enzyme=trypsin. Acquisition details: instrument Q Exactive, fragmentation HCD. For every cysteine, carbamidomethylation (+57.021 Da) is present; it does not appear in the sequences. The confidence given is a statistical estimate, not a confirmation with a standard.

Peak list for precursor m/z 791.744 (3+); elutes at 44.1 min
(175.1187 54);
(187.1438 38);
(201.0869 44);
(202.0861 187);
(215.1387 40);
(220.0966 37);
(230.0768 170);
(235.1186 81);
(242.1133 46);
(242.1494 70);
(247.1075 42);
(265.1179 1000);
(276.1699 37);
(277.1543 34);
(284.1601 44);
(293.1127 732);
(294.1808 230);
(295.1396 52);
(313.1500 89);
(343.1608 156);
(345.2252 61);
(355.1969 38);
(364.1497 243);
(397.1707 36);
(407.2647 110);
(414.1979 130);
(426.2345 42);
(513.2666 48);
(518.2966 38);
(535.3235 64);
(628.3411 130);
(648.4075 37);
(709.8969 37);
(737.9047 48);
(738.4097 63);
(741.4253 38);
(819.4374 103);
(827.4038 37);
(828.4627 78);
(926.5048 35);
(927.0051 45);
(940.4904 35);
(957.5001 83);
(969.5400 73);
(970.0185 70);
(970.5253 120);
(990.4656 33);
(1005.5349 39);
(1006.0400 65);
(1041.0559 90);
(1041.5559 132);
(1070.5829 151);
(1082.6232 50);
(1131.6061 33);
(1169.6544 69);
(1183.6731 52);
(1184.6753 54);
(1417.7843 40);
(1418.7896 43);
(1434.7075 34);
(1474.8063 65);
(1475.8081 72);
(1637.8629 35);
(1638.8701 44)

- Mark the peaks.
  internal TI-CO at 187.1438, internal EA at 201.0869, internal TI at 215.1387, internal PH at 235.1186, internal IQ at 242.1494, a2 at 265.1179, y2-H2O at 276.1699, y2-NH3 at 277.1543, b2 at 293.1127, y2 at 294.1808, b3 at 364.1497, y3 at 407.2647, y4-NH3 at 518.2966, y4 at 535.3235, y5 at 648.4075, y13 2+ at 737.9047, y13 2+ isotope at 738.4097, y14 2+ at 819.4374, y16 2+ at 926.5048, y16 2+ isotope at 927.0051, y8 at 969.5400, y17 2+ at 970.0185, y17 2+ isotope at 970.5253, y18 2+ at 1005.5349, y18 2+ isotope at 1006.0400, y19 2+ at 1041.0559, y19 2+ isotope at 1041.5559, y9 at 1082.6232, y10 at 1183.6731, y10 isotope at 1184.6753, y12 at 1417.7843, y12 isotope at 1418.7896, y13 at 1474.8063, y13 isotope at 1475.8081, y14 at 1637.8629, y14 isotope at 1638.8701

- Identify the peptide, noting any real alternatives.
  YEAASTIYGPHTLSAYIQLFK
Conf.: 99%
Also possible: none close
Another precursor seems to contribute: DNLAVLESLPADVAR [z=2] - y1 at 175.1187, b2 at 230.0768, b3 at 343.1608, y3 at 345.2252, b4 at 414.1979, b5 at 513.2666, y6 at 628.3411, y7 at 741.4253, y9 at 957.5001, y10 at 1070.5829, y11 at 1169.6544